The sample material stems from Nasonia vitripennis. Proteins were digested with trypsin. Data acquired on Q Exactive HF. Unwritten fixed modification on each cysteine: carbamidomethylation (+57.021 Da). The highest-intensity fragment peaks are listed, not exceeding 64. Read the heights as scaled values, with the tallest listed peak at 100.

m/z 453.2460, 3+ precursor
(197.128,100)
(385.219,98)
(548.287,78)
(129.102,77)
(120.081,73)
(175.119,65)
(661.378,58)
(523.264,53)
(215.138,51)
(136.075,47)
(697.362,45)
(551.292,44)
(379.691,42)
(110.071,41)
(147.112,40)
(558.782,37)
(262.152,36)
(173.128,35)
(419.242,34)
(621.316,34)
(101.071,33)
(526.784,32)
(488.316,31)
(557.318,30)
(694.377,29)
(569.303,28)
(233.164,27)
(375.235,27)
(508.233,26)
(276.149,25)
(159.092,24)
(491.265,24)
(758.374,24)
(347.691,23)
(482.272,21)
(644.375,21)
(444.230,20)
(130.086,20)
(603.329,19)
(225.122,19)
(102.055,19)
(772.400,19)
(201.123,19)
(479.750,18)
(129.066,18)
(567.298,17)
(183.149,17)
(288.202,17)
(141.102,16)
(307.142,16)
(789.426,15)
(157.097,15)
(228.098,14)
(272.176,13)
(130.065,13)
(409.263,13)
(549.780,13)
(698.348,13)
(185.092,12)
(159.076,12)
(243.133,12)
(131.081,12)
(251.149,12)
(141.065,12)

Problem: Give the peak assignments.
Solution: 175.119 [y1+ +R] | 288.202 [y2+ +L] | 419.242 [y3+ +M] | 548.287 [y4+ +E] | 789.426 [y6+ +QL] | 385.219 [b3+ +RLD] | 482.272 [b4+ +P] | 569.303 [b5+ +S] | 697.362 [b6+ +Q] | 772.400 [y6-NH3+] | 551.292 [b5-H2O+] | 276.149 [b5-H2O++] | 101.071 [imm Q] | 102.055 [imm E]

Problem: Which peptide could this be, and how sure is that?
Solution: RLDPSQLEMLR
Confidence in the match: 99%

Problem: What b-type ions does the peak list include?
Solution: b3, b4, b5 and b6.

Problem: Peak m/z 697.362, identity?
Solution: The identity of the m/z 697.362 peak is b6+: the first 6 residues (RLDPSQ), charge 1+.